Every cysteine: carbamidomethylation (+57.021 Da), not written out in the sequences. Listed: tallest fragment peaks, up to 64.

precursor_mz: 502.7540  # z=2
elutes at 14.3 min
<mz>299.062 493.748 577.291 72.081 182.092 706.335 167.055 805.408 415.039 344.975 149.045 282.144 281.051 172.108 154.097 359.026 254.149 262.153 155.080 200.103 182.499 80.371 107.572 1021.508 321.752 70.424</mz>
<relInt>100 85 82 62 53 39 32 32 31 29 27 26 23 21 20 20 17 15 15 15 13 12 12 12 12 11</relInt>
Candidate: QAVESEVSR
Confidence in the match: 0.99
Mods: none | Elemental formula: C40H69N13O17 | Calculated monoisotopic mass: 1003.4934 Da | Precursor error: +0.0 ppm | Bonds covered: 4 of 8 | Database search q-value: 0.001 | Precursor neutral mass: 1003.493 Da | Residues whose order the peaks leave open: Q1-A2, S5-V7, S8-R9
Labelled peaks: 72.081 = imm. V | 172.108 = a2 | 182.092 = b2-H2O | 200.103 = b2 | 262.153 = y2 | 282.144 = b3-NH3 | 493.748 = precursor-H2O^2 | 577.291 = y5 | 706.335 = y6 | 805.408 = y7

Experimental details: Organisms in this study: Pseudomonas aeruginosa and Achromobacter xylosoxidans. The enzyme used for digestion was trypsin. The instrument in this experiment was Q Exactive HF.